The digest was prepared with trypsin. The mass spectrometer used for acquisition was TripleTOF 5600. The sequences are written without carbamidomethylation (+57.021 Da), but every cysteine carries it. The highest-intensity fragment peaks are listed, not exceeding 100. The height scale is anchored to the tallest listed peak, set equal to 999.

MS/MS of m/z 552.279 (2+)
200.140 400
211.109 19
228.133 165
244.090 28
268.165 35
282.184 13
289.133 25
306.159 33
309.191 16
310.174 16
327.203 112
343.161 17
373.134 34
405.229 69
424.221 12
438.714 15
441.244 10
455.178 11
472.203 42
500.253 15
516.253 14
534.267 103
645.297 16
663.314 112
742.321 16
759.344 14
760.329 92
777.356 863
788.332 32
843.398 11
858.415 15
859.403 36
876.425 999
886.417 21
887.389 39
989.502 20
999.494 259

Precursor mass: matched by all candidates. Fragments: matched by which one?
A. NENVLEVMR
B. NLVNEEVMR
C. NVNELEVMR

B, sequence NLVNEEVMR.

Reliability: 99%
Annotated peaks: 306.159 [y2] | 405.229 [y3] | 534.267 [y4] | 663.314 [y5] | 777.356 [y6] | 876.425 [y7] | 438.714 [y7^2] | 989.502 [y8] | 228.133 [b2] | 327.203 [b3] | 441.244 [b4] | 289.133 [y2-NH3] | 516.253 [y4-H2O] | 645.297 [y5-H2O] | 759.344 [y6-H2O] | 760.329 [y6-NH3] | 858.415 [y7-H2O] | 859.403 [y7-NH3] | 211.109 [b2-NH3] | 309.191 [b3-H2O] | 310.174 [b3-NH3] | 424.221 [b4-NH3] | 200.140 [a2] | 244.090 [int(NE)] | 343.161 [int(VNE)] | 373.134 [int(NEE)] | 472.203 [int(VNEE)]